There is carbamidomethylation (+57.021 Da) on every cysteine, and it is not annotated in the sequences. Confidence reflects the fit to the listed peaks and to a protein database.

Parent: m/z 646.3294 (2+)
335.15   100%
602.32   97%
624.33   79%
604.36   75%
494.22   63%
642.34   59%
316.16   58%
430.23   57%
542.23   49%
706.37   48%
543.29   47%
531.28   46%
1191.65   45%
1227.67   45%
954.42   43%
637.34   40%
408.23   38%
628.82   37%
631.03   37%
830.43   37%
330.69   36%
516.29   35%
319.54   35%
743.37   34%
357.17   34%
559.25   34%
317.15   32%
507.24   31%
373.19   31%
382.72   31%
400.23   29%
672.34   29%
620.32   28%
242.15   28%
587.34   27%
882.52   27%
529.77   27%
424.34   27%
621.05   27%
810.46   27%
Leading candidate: AMLQDIATLTGGT
ID confidence: probable
Lower-ranked matches: nothing close
PTMs: none; Chemical formula: C54H94N14O20S; Monoisotopic mass: 1290.6490 Da; Precursor error: -3.6 ppm; Organism: Escherichia coli; Neutral mass: 1290.644 Da; Residues whose order the peaks leave open: A1-L3, Q4-D5, T8-L9, T10-T13
Ions assigned:
316.16 → b3
317.15 → y4-H2O
335.15 → y4
357.17 → int LQD
430.23 → y5-H2O
531.28 → y6-H2O
542.23 → b5-NH3
559.25 → b5
602.32 → y7-H2O
620.32 → y7
672.34 → b6
743.37 → b7
830.43 → y9-H2O

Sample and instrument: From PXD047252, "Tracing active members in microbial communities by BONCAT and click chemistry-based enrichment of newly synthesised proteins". The study's record names Saccharomyces cerevisiae and Escherichia coli str. K-12 substr. W3110. The sample: extract: newly synthesised protein eluate (amino acid-blocked streptavidin beads). Enzymatic digestion was performed using trypsin. Spectrometer: Bruker Daltonics timsTOF series.